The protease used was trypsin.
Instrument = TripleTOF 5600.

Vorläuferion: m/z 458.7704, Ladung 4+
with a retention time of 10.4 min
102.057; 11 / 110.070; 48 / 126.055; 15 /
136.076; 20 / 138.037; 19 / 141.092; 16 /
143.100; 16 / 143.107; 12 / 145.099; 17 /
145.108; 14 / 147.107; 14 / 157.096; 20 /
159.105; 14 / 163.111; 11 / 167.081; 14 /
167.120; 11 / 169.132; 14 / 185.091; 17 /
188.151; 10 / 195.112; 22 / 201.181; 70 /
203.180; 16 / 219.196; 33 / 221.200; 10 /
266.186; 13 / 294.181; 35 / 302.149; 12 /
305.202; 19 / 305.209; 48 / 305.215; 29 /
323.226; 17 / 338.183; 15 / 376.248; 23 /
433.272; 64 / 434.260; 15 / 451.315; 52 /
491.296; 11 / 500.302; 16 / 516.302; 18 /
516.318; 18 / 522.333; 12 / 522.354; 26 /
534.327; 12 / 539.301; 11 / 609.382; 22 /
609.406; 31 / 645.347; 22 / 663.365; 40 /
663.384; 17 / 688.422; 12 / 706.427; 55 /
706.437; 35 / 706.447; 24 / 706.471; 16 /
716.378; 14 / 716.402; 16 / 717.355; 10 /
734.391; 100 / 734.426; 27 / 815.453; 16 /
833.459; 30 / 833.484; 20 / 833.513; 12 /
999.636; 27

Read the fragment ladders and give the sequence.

The precursor sits at m/z 458.7704 with charge 4+, so the neutral mass is 1831.052 Da.

y ions in order from the C-terminus, measured from water plus a proton (19.018):
y1 451.315: +432.297 = K(+304.21)
y2 522.354: +71.039 = A
y3 609.382: +87.028 = S
y4 706.437: +97.055 = P
Gap between the last y ion and the whole peptide (MH+): 1125.62 = an unresolved gap

b-ion series, N-terminus onward, starting at 1.007 (a proton):
b1 433.272: +432.265 = Q with the terminal +304.21
b2 534.327: +101.055 = T
b3 663.365: +129.038 = E
b4 734.391: +71.026 = A
b5 833.459: +99.068 = V

b 833.459 plus y 706.437 differs from the neutral mass plus two protons by 293.17 = perhaps H + R (order unknown)

Reading, N- to C-terminus: (+304.21)-QTEAV[293.17]PSAK(+304.21) (unresolved stretches are given as masses).

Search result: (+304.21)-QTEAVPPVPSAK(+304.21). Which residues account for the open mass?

293.17 = PPV (calculated 293.174)
Total: 1831.066 Da calculated, 1831.052 Da from the precursor.

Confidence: very high
Peak annotations: b4 (734.391), b1 (433.272), y1 (451.315), tag ion (305.209), b3 (663.365), y4 (706.437), int VPP (294.181), b5 (833.459), y2 (522.354), b3-H2O (645.347), y3 (609.382), y3^2+ (305.202), b2-H2O (516.302), b5-H2O (815.453), y7^2+ (500.302), b4-H2O (716.378), y4-H2O (688.422), b2 (534.327), y7-H2O^2+ (491.296)